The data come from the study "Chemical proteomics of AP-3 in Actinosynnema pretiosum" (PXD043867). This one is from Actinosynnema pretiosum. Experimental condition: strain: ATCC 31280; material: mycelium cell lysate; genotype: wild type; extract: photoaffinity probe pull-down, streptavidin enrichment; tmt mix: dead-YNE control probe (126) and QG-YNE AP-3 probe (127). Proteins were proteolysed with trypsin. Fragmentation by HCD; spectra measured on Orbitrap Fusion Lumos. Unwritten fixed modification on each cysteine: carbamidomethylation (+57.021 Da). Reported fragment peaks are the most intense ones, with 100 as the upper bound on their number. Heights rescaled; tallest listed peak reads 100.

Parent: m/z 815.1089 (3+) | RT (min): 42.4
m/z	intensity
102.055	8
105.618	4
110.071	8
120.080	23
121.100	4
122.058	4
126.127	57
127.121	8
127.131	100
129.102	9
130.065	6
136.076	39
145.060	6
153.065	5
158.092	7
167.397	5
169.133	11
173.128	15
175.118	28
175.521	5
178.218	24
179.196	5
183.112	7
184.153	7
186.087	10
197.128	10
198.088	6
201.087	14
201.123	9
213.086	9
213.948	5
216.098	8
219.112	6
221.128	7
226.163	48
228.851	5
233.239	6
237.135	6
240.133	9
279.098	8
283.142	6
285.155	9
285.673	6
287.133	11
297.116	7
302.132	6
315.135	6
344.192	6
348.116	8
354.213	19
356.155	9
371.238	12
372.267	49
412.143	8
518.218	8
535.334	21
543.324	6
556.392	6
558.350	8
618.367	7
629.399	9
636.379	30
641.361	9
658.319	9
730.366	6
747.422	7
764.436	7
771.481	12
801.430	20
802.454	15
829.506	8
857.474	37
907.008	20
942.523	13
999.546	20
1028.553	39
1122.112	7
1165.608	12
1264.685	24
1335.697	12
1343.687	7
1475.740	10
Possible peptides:
1. ISGSTNAVITFAPRPEFGQVPVR, 99%
PTMs: none
Formula: C110H175N31O32
Calculated monoisotopic mass: 2442.3019 Da
Bonds covered: 11 of 22
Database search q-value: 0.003
Protein match: Trehalose-phosphatase (otsB, A0AA45L1B1)
Protein's organism: Actinosynnema pretiosum
Precursor neutral mass: 2442.305 Da
Order not shown by the fragments: G3-T5, I9-A12, P13-R14, P15-E16, F17-V20, P21-V22
Marked peaks: [(175.118, "y1"), (371.238, "y3"), (802.454, "y7"), (1028.553, "y9"), (641.361, "y11 2+"), (857.474, "y15 2+"), (907.008, "y16 2+"), (942.523, "y17 2+"), (999.546, "y18 2+"), (1165.608, "y22 2+"), (201.123, "b2"), (730.366, "b8"), (158.092, "y1-NH3"), (354.213, "y3-NH3"), (1264.685, "y11-NH3"), (1335.697, "y12-NH3"), (183.112, "b2-H2O"), (240.133, "b3-H2O"), (173.128, "a2"), (285.155, "int NAV"), (287.133, "int TNA"), (658.319, "int PEFGQV"), (102.055, "E immonium"), (120.080, "F immonium")]